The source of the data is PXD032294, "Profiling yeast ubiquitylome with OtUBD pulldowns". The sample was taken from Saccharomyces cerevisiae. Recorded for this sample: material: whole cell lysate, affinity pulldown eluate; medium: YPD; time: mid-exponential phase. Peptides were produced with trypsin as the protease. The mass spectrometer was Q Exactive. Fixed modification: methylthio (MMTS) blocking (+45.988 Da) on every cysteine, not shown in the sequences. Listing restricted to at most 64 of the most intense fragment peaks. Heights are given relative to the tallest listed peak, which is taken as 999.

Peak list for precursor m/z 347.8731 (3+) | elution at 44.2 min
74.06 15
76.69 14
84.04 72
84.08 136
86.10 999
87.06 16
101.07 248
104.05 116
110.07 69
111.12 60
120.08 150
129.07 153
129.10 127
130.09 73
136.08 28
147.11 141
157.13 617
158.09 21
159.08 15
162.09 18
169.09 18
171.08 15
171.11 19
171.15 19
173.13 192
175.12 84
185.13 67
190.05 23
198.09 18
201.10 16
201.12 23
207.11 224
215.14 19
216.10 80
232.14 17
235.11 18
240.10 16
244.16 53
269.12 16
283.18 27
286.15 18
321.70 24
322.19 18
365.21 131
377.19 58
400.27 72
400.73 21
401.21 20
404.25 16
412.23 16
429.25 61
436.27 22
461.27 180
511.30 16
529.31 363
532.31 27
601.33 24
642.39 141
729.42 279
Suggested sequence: AIGASIERPK (confidence 0.99)
Theoretical neutral mass: 1040.5978 Da
Precursor mass error: -0.4 ppm
Share of listed intensity explained: 75%
Cleavages seen: 8 of 9
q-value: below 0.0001
Source protein: Citrate synthase, peroxisomal (CIT2, P08679)
Residues: 433-442
Species: Saccharomyces cerevisiae
Precursor neutral mass: 1040.597 Da
Residues the ladder does not order: A1-I2
Fragment ions: 86.10 imm(L/I) | 157.13 a2 | 529.31 y4 | 729.42 y6 | 101.07 int. GA-CO | 173.13 int. SI-CO | 129.07 int. GA | 147.11 y1 | 642.39 y5 | 84.08 imm(K-NH3) | 365.21 y6²⁺ | 129.10 y1-H2O | 216.10 int. GAS | 130.09 y1-NH3 | 84.04 imm(E-H2O) | 400.27 y3 | 185.13 b2 | 429.25 y8²⁺ | 244.16 y2 | 321.70 y5²⁺ | 201.12 int. SI | 400.73 y7²⁺ | 171.11 int. IG | 286.15 int. ER | 198.09 int. GAS-H2O | 511.30 y4-H2O | 74.06 y1²⁺ | 159.08 int. AS